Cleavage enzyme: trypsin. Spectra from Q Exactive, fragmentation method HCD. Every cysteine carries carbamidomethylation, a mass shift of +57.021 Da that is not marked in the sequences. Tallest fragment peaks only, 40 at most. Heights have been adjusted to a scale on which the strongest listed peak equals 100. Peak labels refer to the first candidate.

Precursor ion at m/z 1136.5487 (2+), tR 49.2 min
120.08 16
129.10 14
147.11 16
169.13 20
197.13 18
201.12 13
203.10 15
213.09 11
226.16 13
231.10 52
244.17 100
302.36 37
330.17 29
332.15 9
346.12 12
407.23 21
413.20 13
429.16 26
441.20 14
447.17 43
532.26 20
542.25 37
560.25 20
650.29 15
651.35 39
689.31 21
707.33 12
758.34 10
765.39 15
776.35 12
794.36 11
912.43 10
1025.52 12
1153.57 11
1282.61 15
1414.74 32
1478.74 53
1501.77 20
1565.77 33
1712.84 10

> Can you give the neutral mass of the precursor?
2271.083 Da = 2 × (m/z − 1.00728).

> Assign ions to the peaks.
mz,ion
147.11,y1 +K
244.17,y2 +P
407.23,y3 +Y
651.35,y5 +PF
765.39,y6 +N
912.43,y7 +M[+15.9949]
1025.52,y8 +I
1153.57,y9 +Q
1282.61,y10 +E
1478.74,y12 +PV
1565.77,y13 +S
1712.84,y14 +F
231.10,b2 +TE
332.15,b3 +T
447.17,b4 +D
560.25,b5 +L
707.33,b6 +F
794.36,b7 +S
129.10,y1-H2O
226.16,y2-H2O
1414.74,y12-CH4SO
1501.77,y13-CH4SO
213.09,b2-H2O
429.16,b4-H2O
542.25,b5-H2O
689.31,b6-H2O
776.35,b7-H2O
203.10,a2
532.26,a5
169.13,internal-PV-CO
197.13,internal-PV
330.17,internal-TDL
346.12,internal-ETD
413.20,internal-SPVE
120.08,imm. F

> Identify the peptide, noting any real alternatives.
1. TETDLFSPVEQIM[+15.9949]NPFYPK (0.99)

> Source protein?
C-type cytochrome (O6C86_05730, A0AAP3HCW3), residues 50 to 68 (not unique: other genes encoding it, 3).

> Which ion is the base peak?
The peak at m/z 244.17 is the ion y2, which here means the last 2 residues (PK), charge 1+.